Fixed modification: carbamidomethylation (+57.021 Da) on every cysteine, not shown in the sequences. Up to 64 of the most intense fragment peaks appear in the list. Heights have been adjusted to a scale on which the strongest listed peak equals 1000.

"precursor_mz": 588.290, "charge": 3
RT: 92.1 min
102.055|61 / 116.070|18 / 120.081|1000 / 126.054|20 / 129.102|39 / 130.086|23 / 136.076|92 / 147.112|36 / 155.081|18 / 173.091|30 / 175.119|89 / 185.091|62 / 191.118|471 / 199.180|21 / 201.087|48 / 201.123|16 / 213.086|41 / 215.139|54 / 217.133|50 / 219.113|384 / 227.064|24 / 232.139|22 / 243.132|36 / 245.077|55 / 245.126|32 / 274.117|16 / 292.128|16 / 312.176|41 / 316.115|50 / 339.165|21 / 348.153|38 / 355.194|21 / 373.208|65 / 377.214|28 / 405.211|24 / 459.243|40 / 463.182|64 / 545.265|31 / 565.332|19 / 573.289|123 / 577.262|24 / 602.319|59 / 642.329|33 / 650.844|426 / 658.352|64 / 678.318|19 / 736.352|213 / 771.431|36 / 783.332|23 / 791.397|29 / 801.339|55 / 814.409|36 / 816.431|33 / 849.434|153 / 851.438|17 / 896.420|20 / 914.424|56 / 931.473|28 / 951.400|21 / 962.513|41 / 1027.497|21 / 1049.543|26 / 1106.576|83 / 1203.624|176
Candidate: FAEDPPGSLLYNFHR
Confidence: very high, 99%
Lower-ranked matches: none close
Modified residues: none; Calculated monoisotopic mass: 1761.8475 Da; Matched intensity: 83%; From protein: Uncharacterized protein (RL1941, Q1MHX6); Observed mass: 1761.848 Da; Order taken from the database: F1-A2
Assignments: immonium F = 120.081, a2+ = 191.118, y11++ = 650.844, b2+ = 219.113, y5+ = 736.352, y10+ = 1203.624, y6+ = 849.434, y4+ = 573.289, immonium Y = 136.076, y1+ = 175.119, y9+ = 1106.576, b4+ = 463.182, int DP-CO = 185.091, immonium E = 102.055, y10++ = 602.319, b9+ = 914.424, b8+ = 801.339, int ED = 245.077, int AED = 316.115, int AE = 201.087, y2+ = 312.176, int DP = 213.086, y7+ = 962.513, y3+ = 459.243, b3+ = 348.153, y11-NH3++ = 642.329, int AE-CO = 173.091, y8+ = 1049.543, int ED-H2O = 227.064, b8-H2O+ = 783.332, b10+ = 1027.497, int PGSL = 355.194, int PPGS = 339.165, b9-H2O+ = 896.420, int PPGSLL = 565.332, int PG = 155.081, int SL = 201.123
Likely interfering peptide: FSGLIITPDGR (2+), giving y2+ = 232.139, b3+ = 292.128, b4+ = 405.211, y5+ = 545.265, y6+ = 658.352, y7+ = 771.431

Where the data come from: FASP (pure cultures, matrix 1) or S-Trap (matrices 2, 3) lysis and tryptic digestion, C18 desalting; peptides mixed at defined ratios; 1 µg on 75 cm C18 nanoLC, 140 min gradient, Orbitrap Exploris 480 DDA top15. The protease here was trypsin. Peptides were fragmented with HCD and the spectra were recorded on Orbitrap Exploris 480.